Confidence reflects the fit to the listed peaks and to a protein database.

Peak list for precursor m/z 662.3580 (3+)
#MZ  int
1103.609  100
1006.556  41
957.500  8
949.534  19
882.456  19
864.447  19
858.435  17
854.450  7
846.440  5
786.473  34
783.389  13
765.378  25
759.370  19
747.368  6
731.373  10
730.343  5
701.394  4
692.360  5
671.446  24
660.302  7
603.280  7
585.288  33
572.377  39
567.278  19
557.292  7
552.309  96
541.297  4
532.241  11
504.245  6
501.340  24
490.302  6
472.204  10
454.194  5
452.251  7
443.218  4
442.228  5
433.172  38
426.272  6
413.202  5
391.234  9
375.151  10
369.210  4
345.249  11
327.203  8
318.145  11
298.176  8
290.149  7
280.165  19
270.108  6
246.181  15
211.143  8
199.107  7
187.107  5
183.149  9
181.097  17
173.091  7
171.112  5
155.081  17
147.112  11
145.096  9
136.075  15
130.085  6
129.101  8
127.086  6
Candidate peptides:
#1 ATDSPLPTVPGYDVAGVVVK | 99%
Chemical formula: C90H145N21O29
Theoretical neutral mass: 1984.0517 Da
Precursor mass error: +0.2 ppm
Bonds covered: 15 of 19
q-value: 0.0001
Source protein: Enoyl reductase (ER) domain-containing protein (KIW84_043701, A0A9D4XEI3)
Location: 133-152
Organism: Pisum sativum
Residues whose order the peaks leave open: A1-T2, D3-S4, P7-T8, G16-V17
Fragment matches: 147.11 -> y1, 246.18 -> y2, 345.25 -> y3, 501.34 -> y5, 572.38 -> y6, 671.45 -> y7, 786.47 -> y8, 949.53 -> y9, 1006.56 -> y10, 1103.61 -> y11, 552.31 -> y11++, 173.09 -> b2, 375.15 -> b4, 472.20 -> b5, 585.29 -> b6, 783.39 -> b8, 882.46 -> b9, 129.10 -> y1-H2O, 130.09 -> y1-NH3, 155.08 -> b2-H2O, 270.11 -> b3-H2O, 454.19 -> b5-H2O, 567.28 -> b6-H2O, 765.38 -> b8-H2O, 864.45 -> b9-H2O, 145.10 -> a2, 557.29 -> a6, 171.11 -> internal VA, 181.10 -> internal PT-H2O, 183.15 -> internal PL-CO, 199.11 -> internal PT, 211.14 -> internal PL, 280.17 -> internal SPL-H2O, 298.18 -> internal SPL, 318.15 -> internal PGY, 327.20 -> internal VAGV, 413.20 -> internal DSPL, 433.17 -> internal PGYD, 452.25 -> internal PTVPG, 532.24 -> internal PGYDV, 603.28 -> internal PGYDVA, 136.08 -> immonium Y

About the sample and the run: The sample was sourced from Lathyrus oleraceus. The study asks how lipids move from the chloroplast envelope to the thylakoid membrane, testing for direct membrane contacts. Pea chloroplast membranes were split into inner envelope and thylakoid fractions and then separated on continuous sucrose gradients. Serial gradient fractions were profiled by proteomics to find proteins enriched in an intermediate-density membrane population. Conditions of this sample: material: chloroplast membrane fraction; extract: sucrose gradient membrane fraction, in-gel tryptic digest. Cleavage enzyme: trypsin. Instrument used: Orbitrap Eclipse.